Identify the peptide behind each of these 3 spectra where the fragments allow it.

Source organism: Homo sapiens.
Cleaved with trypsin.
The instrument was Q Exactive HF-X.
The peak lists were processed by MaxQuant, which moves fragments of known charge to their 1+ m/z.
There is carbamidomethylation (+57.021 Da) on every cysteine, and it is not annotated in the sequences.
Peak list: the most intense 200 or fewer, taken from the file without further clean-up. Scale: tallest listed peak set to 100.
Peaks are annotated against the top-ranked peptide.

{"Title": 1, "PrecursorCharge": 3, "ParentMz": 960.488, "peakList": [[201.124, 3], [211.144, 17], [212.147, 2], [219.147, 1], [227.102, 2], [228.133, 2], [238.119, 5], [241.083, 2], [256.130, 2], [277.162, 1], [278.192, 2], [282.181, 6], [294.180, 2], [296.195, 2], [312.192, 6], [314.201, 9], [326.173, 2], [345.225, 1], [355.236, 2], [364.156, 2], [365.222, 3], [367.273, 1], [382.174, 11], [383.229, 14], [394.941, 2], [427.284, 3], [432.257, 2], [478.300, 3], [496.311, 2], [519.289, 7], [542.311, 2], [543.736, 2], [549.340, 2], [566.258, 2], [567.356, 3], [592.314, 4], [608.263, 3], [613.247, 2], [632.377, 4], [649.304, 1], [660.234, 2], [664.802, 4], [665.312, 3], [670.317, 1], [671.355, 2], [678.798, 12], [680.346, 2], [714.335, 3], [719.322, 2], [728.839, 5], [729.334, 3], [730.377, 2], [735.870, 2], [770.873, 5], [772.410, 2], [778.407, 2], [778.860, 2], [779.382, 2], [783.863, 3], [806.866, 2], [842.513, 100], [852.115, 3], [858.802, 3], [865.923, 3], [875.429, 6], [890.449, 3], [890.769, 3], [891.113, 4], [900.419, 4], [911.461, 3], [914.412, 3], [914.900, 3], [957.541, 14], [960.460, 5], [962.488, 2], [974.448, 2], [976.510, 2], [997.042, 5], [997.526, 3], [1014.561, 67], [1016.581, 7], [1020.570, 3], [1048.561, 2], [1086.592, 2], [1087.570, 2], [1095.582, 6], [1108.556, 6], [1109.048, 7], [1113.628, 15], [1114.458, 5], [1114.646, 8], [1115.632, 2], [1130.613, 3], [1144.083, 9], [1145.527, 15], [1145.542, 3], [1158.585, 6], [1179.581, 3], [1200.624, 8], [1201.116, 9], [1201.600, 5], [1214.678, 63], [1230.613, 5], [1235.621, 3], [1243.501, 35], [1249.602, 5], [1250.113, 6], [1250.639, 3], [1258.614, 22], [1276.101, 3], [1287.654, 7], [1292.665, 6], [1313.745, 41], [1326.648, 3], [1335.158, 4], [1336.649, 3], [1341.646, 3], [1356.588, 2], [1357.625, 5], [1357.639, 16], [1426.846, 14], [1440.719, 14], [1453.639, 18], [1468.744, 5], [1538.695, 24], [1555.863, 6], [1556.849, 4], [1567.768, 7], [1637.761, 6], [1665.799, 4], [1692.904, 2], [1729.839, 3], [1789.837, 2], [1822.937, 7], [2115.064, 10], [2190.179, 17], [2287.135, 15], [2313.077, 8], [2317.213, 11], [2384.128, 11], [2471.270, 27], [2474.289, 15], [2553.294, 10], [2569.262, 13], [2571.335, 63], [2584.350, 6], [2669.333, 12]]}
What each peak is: 201.124: int. VT, 211.144: b2, 212.147: b2 13C, 238.119: int. PSA-H2O, 256.130: int. PSA, 326.173: int. DPL, 345.225: y3, 432.257: y4, 519.289: y5, 566.258: int. PTTHE, 592.314: b7-H3PO4, 632.377: y6, 783.863: b15(2+), 842.513: y8, 890.449: y26(3+), 957.541: y9, 997.526: y10-NH3, 1014.561: y10, 1086.592: y21-H2O(2+), 1095.582: y21(2+), 1113.628: y11, 1214.678: y12, 1313.745: y13, 1326.648: y26-NH3(2+), 1335.158: y26(2+), 1426.846: y14, 1453.639: b14, 1468.744: b15-H3PO4, 1555.863: y15, 1665.799: b16, 2190.179: y21, 2474.289: y25-H3PO4, 2571.335: y26-H3PO4, 2669.333: y26
Candidate: PLPSAGS(+79.97)PTPTTHEIVTVGDPLLSSGLR
Confidence: low
Runners-up: PLPS(+79.97)AGSPTPTTHEIVTVGDPLLSSGLR [very low]
The site of the modification is ambiguous.

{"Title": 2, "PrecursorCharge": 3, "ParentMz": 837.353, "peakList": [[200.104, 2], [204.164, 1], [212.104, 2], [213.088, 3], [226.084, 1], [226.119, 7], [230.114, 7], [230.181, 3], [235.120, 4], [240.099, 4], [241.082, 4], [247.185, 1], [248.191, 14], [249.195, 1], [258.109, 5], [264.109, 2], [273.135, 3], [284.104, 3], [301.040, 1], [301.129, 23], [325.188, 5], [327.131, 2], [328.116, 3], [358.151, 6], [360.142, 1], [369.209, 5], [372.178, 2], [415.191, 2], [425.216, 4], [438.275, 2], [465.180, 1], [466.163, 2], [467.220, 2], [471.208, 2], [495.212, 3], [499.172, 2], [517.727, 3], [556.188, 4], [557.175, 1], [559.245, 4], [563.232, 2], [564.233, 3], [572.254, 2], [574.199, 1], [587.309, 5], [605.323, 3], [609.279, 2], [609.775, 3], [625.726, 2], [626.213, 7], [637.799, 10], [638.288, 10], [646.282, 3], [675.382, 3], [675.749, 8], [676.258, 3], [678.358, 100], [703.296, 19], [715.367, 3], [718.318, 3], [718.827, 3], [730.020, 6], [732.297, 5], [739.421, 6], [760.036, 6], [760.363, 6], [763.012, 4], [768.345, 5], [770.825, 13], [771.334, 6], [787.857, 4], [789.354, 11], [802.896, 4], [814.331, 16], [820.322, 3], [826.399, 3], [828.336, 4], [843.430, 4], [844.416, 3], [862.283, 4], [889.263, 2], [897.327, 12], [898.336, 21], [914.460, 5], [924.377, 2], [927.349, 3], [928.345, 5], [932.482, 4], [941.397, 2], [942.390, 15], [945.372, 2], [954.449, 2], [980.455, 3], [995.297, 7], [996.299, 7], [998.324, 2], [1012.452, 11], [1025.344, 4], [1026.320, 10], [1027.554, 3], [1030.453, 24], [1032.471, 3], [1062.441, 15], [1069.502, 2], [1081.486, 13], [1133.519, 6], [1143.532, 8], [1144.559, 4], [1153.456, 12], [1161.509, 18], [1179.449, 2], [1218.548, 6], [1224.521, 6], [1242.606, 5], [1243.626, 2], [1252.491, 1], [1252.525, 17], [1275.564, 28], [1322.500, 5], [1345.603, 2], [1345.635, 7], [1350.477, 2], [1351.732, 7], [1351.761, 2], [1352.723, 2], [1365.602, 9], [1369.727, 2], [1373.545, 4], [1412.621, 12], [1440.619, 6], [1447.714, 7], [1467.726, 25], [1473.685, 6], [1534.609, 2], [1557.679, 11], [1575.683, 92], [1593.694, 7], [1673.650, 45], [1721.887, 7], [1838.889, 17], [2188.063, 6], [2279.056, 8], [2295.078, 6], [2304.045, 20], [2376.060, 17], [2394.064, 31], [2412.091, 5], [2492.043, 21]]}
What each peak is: 230.114: a2, 230.181: y2-H2O, 240.099: b2-H2O, 241.082: b2-NH3, 248.191: y2, 249.195: y2 13C, 258.109: b2, 325.188: int. PQV, 327.131: b3-H2O, 328.116: b3-NH3, 372.178: int. PHH, 415.191: y3, 438.275: int. PQVL, 471.208: y9-H2O(2+), 559.245: y5, 574.199: b5-H3PO4, 605.323: y7-H3PO4, 625.726: b10-H2O(2+), 626.213: b10-NH3(2+), 646.282: y6, 675.749: b11-NH3(2+), 703.296: y7, 732.297: b12-NH3(2+), 802.896: y15(2+), 814.331: y8-NH3, 889.263: b7-NH3, 924.377: b16-NH3(2+), 932.482: y10-H3PO4, 941.397: y9-H2O, 942.390: y9-NH3, 945.372: b8-H3PO4, 954.449: y18-H3PO4(2+), 1012.452: y10-H2O, 1026.320: b8-NH3, 1030.453: y10, 1143.532: y11, 1242.606: y12, 1369.727: y14-H3PO4, 1467.726: y14, 1534.609: b13-NH3, 1838.889: y17
Candidate: QESCS(+79.97)PHHPQVLAQQGSGSS(+79.97)PK(+4.03)
Confidence: moderate
Runners-up: QESCS(+79.97)PHHPQVLAQQGSGS(+79.97)SPK(+4.03) [very low]; QES(+79.97)CSPHHPQVLAQQGSGSS(+79.97)PK(+4.03) [very low]
The site of the modification is ambiguous.

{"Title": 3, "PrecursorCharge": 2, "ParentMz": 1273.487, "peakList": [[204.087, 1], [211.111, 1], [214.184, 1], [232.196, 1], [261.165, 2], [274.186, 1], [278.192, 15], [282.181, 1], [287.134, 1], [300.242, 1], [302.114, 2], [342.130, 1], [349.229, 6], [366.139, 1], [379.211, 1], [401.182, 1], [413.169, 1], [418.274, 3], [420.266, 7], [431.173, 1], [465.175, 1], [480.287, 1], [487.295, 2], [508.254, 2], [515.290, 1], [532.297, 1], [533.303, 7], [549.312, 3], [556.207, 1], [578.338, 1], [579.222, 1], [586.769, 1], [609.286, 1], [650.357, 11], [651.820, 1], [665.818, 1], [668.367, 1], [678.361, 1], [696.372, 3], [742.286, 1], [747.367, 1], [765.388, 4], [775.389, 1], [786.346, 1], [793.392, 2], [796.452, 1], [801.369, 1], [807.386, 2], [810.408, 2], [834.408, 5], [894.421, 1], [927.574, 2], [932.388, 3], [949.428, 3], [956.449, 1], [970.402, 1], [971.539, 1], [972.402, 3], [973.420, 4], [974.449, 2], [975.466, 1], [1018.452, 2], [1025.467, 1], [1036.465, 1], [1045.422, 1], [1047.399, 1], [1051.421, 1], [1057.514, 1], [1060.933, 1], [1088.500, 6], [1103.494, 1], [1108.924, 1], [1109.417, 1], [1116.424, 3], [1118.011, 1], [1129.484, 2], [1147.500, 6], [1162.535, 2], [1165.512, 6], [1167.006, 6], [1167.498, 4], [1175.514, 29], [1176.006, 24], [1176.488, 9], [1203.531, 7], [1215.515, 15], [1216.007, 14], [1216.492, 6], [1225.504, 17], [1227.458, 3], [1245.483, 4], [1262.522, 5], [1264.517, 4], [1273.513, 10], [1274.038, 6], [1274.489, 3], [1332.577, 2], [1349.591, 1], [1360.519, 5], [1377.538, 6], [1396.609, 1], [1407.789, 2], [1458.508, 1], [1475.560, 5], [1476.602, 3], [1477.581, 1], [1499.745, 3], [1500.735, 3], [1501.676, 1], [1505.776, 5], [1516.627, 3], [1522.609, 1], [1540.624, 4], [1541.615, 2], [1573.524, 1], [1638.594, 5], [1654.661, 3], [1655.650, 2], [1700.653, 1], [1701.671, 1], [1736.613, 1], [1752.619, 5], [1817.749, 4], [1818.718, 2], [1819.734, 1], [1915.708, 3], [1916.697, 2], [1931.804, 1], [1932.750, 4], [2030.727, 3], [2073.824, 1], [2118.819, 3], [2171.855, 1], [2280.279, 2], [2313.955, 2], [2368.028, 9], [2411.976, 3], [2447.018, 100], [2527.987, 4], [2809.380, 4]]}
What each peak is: 214.184: b2-H2O, 232.196: b2, 261.165: y2-NH3, 278.192: y2, 349.229: y3, 401.182: int. VWD, 418.274: b3, 420.266: y4, 465.175: int. WDY, 515.290: b4-H2O, 533.303: b4, 549.312: y5, 556.207: int. DYNY, 579.222: int. WDYN, 650.357: y6, 668.367: a5, 678.361: b5-H2O, 696.372: b5, 747.367: y7-H2O, 765.388: y7, 793.392: b6-NH3, 810.408: b6, 834.408: y8-H3PO4, 932.388: y8, 949.428: y9-H3PO4, 956.449: b7-NH3, 1047.399: y9, 1088.500: b8, 1108.924: y18-H3PO4(2+), 1109.417: y18-H3PO4(2+) 13C, 1116.424: y10-H3PO4, 1203.531: b9, 1245.483: y11-H3PO4, 1332.577: b10, 1360.519: y12-H3PO4, 1516.627: b12-H3PO4, 1573.524: y13, 1638.594: y14-H3PO4, 1752.619: y15-H3PO4, 1915.708: y16-H3PO4, 1916.697: y16-H3PO4 13C, 2030.727: y17-H3PO4
Candidate: K(+4.03)VWDYNYDDES(+79.97)DS(+79.97)DTEAAPR(+6.02)
Confidence: very high
Runners-up: none in contention